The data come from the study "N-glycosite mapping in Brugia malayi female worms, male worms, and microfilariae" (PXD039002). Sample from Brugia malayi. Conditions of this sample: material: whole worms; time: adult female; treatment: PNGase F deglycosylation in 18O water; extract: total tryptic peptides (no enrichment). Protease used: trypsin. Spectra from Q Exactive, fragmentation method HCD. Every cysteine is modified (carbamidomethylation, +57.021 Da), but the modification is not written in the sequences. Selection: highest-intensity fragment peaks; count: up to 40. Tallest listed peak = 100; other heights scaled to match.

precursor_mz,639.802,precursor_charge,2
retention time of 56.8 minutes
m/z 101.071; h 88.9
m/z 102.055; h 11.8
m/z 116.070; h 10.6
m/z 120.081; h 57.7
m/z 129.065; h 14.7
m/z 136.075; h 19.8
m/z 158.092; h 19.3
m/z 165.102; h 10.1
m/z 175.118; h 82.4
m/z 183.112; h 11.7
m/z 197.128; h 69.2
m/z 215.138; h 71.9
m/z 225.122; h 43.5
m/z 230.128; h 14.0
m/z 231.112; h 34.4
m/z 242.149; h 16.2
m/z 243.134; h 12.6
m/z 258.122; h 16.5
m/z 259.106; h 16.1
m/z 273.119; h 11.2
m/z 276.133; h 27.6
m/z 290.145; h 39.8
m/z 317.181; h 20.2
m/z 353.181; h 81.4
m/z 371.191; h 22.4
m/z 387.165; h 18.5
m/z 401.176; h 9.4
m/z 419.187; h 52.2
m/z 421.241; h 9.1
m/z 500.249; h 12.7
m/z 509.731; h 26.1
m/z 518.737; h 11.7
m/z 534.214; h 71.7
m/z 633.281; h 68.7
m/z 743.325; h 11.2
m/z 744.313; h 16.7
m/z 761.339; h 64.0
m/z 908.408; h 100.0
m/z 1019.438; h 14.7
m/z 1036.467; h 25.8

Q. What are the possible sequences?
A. ELQFQVDEDR
Match probability: 99%

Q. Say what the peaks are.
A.
mz,ion
175.118,y1 +R
290.145,y2 +D
419.187,y3 +E
534.214,y4 +D
633.281,y5 +V
761.339,y6 +Q
908.408,y7 +F
1036.467,y8 +Q
518.737,y8++
243.134,b2 +EL
371.191,b3 +Q
158.092,y1-NH3
273.119,y2-NH3
401.176,y3-H2O
743.325,y6-H2O
744.313,y6-NH3
1019.438,y8-NH3
509.731,y8-H2O++
225.122,b2-H2O
353.181,b3-H2O
500.249,b4-H2O
102.055,a1
215.138,a2
242.149,internal LQ
276.133,internal QF
101.071,immonium Q
120.081,immonium F